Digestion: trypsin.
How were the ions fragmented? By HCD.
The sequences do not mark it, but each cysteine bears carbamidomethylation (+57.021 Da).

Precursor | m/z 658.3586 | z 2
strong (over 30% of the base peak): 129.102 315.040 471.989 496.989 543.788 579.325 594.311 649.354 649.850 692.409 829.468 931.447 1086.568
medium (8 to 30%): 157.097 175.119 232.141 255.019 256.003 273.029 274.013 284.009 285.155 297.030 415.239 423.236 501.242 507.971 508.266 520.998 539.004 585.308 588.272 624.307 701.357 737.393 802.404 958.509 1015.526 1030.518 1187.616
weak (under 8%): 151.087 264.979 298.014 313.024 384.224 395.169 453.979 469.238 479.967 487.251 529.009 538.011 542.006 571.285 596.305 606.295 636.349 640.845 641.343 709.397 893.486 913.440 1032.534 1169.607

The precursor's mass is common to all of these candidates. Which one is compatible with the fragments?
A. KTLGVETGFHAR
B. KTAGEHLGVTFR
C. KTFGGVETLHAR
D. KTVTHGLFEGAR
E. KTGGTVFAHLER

Best fit: B
Count of matched b and y ions: 6 for A, 17 for B, 5 for C, 5 for D and 5 for E.

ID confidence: 99%
Assigned peaks:
y1	175.119
y3	423.236
y5	579.325
y6	692.409
y7	829.468
y7^2+	415.239
y8	958.509
y9	1015.526
y9^2+	508.266
y10	1086.568
y10^2+	543.788
y11	1187.616
y11^2+	594.311
b5	487.251
b6	624.307
b7	737.393
b9	893.486
y11-H2O	1169.607
y11-H2O^2+	585.308
b5-H2O	469.238
b6-H2O	606.295
a7	709.397
precursor-H2O^2+	649.354
precursor-NH3^2+	649.850
int. GV-CO	129.102
int. GV	157.097
int. AGEH	395.169